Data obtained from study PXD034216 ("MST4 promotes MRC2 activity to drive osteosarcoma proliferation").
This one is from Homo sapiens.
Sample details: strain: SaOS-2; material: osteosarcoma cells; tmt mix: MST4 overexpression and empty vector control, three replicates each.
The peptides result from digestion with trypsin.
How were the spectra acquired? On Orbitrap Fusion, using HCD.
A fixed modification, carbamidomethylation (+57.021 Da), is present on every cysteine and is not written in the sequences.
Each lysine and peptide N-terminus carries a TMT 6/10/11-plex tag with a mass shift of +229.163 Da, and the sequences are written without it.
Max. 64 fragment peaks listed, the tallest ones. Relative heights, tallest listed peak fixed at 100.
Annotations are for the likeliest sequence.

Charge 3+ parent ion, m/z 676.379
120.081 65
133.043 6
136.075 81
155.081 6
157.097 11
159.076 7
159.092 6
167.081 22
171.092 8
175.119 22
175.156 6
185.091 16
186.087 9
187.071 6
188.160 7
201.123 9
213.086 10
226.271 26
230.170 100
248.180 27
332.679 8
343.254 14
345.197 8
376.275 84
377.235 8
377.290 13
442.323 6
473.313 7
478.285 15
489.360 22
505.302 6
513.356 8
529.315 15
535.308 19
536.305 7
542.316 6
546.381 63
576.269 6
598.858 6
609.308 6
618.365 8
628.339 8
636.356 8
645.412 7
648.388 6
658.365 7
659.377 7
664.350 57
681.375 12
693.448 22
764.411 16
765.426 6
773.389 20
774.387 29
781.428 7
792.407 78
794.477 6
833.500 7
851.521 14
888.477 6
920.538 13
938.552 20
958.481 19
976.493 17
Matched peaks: 376.28 (y1 +K); 489.36 (y2 +L); 546.38 (y3 +G); 693.45 (y4 +F); 851.52 (y6 +GT); 938.55 (y7 +S); 618.37 (y10++ +PSI); 377.24 (b1 +F); 478.29 (b2 +T); 535.31 (b3 +G); 664.35 (b4 +E); 792.41 (b5 +Q); 976.49 (b7 +PS); 833.50 (y6-H2O); 920.54 (y7-H2O); 958.48 (b7-H2O); 636.36 (a4); 764.41 (a5); 157.10 (int(PS-CO)); 159.08 (int(TG)); 167.08 (int(PS-H2O)); 185.09 (int(PS)); 187.07 (int(GE)); 201.12 (int(SI)); 120.08 (Imm-F); 230.17 (intact tag)
Putative peptide: FTGEQPSISGTFGLK
Match probability: 99%
Monoisotopic mass: 2026.1141 Da
Intensity explained: 62%
Protein: Zinc finger protein 512B (ZNF512B, Q96KM6)
Protein positions: 430-444
Protein's organism: Homo sapiens
Measured neutral mass: 2026.115 Da
Order not fixed by the main ion series: P6-S7, G10-T11